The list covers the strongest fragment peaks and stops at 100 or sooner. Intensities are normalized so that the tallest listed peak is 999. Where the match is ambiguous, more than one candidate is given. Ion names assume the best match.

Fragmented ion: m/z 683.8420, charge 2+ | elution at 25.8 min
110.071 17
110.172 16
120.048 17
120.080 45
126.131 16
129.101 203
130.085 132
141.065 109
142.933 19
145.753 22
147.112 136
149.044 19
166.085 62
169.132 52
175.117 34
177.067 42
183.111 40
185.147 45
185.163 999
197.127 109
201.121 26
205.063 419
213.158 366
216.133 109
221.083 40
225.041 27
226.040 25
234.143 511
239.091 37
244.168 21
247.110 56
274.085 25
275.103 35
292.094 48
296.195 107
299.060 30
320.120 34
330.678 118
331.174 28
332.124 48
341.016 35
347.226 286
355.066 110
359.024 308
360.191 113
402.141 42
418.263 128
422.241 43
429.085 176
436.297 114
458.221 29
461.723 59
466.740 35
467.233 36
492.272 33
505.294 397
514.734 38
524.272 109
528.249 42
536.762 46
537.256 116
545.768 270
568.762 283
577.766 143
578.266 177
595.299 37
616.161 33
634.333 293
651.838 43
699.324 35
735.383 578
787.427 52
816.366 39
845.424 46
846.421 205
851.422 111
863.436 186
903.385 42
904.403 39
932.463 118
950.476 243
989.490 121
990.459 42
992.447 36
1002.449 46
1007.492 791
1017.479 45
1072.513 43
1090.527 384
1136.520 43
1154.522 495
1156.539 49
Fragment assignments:
- 147.112: y1 +K
- 234.143: y2 +S
- 347.226: y3 +L
- 418.263: y4 +A
- 505.294: y5 +S
- 634.333: y6 +E
- 735.383: y7 +T
- 863.436: y8 +Q
- 950.476: y9 +S
- 1007.492: y10 +G
- 1154.522: y11 +M[+15.9949]
- 577.766: y11++
- 213.158: b2 +LV
- 360.191: b3 +M[+15.9949]
- 129.101: y1-H2O
- 130.085: y1-NH3
- 216.133: y2-H2O
- 845.424: y8-H2O
- 846.421: y8-NH3
- 932.463: y9-H2O
- 989.490: y10-H2O
- 990.459: y10-NH3
- 1090.527: y11-CH4SO
- 1136.520: y11-H2O
- 545.768: y11-CH4SO++
- 568.762: y11-H2O++
- 296.195: b3-CH4SO
- 1002.449: b10-H2O
- 185.163: a2
- 177.067: internal M[+15.9949]G-CO
- 183.111: internal LS-H2O
- 201.121: internal LS
- 205.063: internal M[+15.9949]G
- 247.110: internal VM[+15.9949]
- 274.085: internal M[+15.9949]GS-H2O
- 292.094: internal M[+15.9949]GS
- 578.266: y11++ isotope
Interpretation: LVM[+15.9949]GSQTESALSK
ID confidence: 0.99
Chemical formula: C56H99N15O22S
Calculated monoisotopic mass: 1365.6810 Da
Error: -8.4 ppm
Observed mass: 1365.669 Da
Stretches of unproven order: L1-V2

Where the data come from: Origin (species): Homo sapiens. Ion dissociation was performed by HCD.